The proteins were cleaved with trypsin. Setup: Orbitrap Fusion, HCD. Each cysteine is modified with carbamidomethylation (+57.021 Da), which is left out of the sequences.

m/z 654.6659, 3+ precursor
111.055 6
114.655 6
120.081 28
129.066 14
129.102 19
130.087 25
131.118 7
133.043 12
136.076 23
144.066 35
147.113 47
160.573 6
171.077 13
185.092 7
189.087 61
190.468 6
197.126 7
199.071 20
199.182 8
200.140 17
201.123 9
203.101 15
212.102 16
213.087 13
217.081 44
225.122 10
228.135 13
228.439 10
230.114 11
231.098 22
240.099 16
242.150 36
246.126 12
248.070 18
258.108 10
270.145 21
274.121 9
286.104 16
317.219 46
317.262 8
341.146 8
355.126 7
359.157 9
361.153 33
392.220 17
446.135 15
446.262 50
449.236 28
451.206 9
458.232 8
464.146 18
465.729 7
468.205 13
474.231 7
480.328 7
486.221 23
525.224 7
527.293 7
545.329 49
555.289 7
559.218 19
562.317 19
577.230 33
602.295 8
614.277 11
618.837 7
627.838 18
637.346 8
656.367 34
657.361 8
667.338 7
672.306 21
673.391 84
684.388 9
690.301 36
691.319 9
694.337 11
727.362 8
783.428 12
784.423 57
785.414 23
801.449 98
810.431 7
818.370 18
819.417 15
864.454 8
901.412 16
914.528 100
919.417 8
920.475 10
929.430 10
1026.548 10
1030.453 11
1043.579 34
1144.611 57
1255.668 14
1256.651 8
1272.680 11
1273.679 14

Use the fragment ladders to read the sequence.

Precursor record: m/z 654.6659 | charge 3+ | neutral mass 1960.976 Da.

Starting from water plus a proton (19.018), the y series reads from the C-terminus:
y1 147.113: +128.095 = K
y3 317.219: +170.106 = a gap that fits A + V, or G + L/I (order open)
y4 446.262: +129.043 = E
y5 545.329: +99.067 = V
y6 673.391: +128.062 = Q
y7 801.449: +128.058 = Q
y8 914.528: +113.079 = L/I
y9 1043.579: +129.051 = E
y10 1144.611: +101.032 = T
y11 1272.680: +128.069 = Q
Delta (MH+ - last y): 689.30 = residues left unassigned

b fragments, read from the N-terminus, starting with one proton (1.007):
b2 217.081: +216.074 = a gap that fits D + T, or E + S (order open)
b4 464.146: +247.065 = a gap that fits C(+57.02) + S (order open)
b5 577.230: +113.084 = L/I
b6 690.301: +113.071 = L/I
b7 818.370: +128.069 = Q
b8 919.417: +101.047 = T

These steps get as far as [216.074 Da][247.065 Da]LLQTELQQVE[170.106 Da]K, leaving the gaps open. Mass does not tell L from I, so L stands for either.

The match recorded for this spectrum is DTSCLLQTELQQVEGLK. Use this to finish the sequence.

DT weighs 216.075, for the gap of 216.074.
SC(cam) weighs 247.063, for the gap of 247.065.
GL weighs 170.106, for the gap of 170.106.
Its calculated mass is 1960.978 Da, and the precursor gives 1960.976.

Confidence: near certain
Assigned peaks:
129.10 → y1-18
130.09 → y1-17
133.04 → C(cam) immonium
147.11 → y1
189.09 → a2
199.07 → b2-18
200.14 → internal QV-28
203.10 → internal TE-28
212.10 → internal QT-18
213.09 → internal TE-18
217.08 → b2
228.14 → internal QV
230.11 → internal QT
231.10 → internal TE
242.15 → internal LQ
246.13 → internal CL-28
248.07 → internal SC
274.12 → internal CL
286.10 → b3-18
317.22 → y3
341.15 → internal QTE-18
359.16 → internal QTE
361.15 → internal SCL
392.22 → y7-18^2
446.14 → b4-18
446.26 → y4
464.15 → b4
545.33 → y5
559.22 → b5-18
577.23 → b5
627.84 → y11-18^2
656.37 → y6-17
672.31 → b6-18
673.39 → y6
684.39 → y12-18^2
690.30 → b6
783.43 → y7-18
784.42 → y7-17
801.45 → y7
818.37 → b7
864.45 → y15-18^2
901.41 → b8-18
914.53 → y8
919.42 → b8
1026.55 → y9-17
1030.45 → b9-18
1043.58 → y9
1144.61 → y10
1255.67 → y11-17
1272.68 → y11
1273.68 → y11 iso1